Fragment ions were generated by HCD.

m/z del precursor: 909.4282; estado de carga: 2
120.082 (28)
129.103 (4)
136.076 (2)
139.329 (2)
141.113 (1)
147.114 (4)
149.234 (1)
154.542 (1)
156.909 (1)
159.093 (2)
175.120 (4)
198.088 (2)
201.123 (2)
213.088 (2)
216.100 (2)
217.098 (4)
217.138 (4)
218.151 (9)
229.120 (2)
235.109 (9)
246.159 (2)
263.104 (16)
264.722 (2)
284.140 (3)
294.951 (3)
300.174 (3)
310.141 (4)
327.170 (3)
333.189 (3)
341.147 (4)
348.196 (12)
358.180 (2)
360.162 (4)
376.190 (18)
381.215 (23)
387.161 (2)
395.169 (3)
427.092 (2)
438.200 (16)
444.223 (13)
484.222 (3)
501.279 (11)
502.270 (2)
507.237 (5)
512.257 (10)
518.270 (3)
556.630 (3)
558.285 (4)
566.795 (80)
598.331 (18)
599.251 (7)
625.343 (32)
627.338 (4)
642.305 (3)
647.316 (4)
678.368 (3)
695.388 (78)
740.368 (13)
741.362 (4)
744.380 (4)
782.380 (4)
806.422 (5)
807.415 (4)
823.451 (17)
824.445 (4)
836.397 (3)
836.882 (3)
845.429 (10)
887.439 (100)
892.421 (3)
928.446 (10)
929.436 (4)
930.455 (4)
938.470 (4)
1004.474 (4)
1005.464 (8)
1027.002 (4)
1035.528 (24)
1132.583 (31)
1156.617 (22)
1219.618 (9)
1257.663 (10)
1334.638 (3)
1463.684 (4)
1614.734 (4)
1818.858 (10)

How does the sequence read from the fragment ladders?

Precursor m/z = 909.4282, charge = 2+, neutral mass = 1816.842 Da.

y ladder (C-terminus first), start = water + proton (19.018):
y1 175.120: +156.102 = R
y2 246.159: +71.039 = A
y3 333.189: +87.030 = S
y5 501.279: +168.090 = a gap that may be A + P (this step gives no order)
y6 598.331: +97.052 = P
y7 695.388: +97.057 = P
y8 823.451: +128.063 = Q
y9 938.470: +115.019 = D
y10 1035.528: +97.058 = P
y11 1132.583: +97.055 = P
y12 1219.618: +87.035 = S
y13 1334.638: +115.020 = D
y14 1463.684: +129.046 = E
Interval from the last y ion to the full peptide (MH+): 354.17 = a gap that this step does not resolve

Starting from a proton (1.007), the b series reads from the N-terminus:
b2 284.140: +283.133 = a gap that may be P + W (this step gives no order)
b4 484.222: +200.082 = a gap that may be A + E (this step gives no order)
b5 599.251: +115.029 = D

Across the two ladders, b 284.140 to the complement of y 1463.684: 71.03 = A

So far the sequence reads <gap 283.133>AEDSPPDQPP<gap 168.090>SAR, with masses in place of the unread parts.

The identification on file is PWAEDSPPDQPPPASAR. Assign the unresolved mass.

283.133 = PW (calculated 283.132)
168.090 = PA (calculated 168.090)
Total: 1816.838 Da calculated, 1816.842 Da from the precursor.

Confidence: high
Assigned peaks: 159.09 [W immonium], 175.12 [y1], 246.16 [y2], 284.14 [b2], 310.14 [int. PPD], 327.17 [int. PASA], 333.19 [y3], 341.15 [int. PDQ], 438.20 [int. PPDQ], 484.22 [b4], 501.28 [y5], 518.27 [y10^2], 558.29 [y11-NH3^2], 566.80 [y11^2], 598.33 [y6], 599.25 [b5], 678.37 [y7-NH3], 695.39 [y7], 806.42 [y8-NH3], 823.45 [y8], 938.47 [y9], 1035.53 [y10], 1132.58 [y11], 1219.62 [y12], 1334.64 [y13], 1463.68 [y14]